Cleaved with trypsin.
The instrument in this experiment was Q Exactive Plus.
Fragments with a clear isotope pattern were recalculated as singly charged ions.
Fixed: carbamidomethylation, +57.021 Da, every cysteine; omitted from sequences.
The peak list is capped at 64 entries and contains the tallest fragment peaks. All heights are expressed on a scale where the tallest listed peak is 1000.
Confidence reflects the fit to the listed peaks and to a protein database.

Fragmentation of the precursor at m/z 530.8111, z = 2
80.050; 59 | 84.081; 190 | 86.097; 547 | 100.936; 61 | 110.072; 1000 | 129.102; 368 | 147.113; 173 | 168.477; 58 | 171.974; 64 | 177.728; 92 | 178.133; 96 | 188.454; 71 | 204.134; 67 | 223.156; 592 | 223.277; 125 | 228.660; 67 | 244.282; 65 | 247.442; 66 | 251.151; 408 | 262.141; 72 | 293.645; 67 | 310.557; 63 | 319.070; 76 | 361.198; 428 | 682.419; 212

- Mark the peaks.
  147.113 is y1, 262.141 is y2, 682.419 is y6, 251.151 is b2, 129.102 is y1-H2O, 361.198 is b3-H2O, 223.156 is a2, 84.081 is imm(K-NH3), 86.097 is imm(L/I), 110.072 is imm(H)

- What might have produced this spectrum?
  HIQPPLLDK (near certain)

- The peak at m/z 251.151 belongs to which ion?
  The m/z 251.151 peak is b2, meaning the first 2 residues (HI), charge 1+.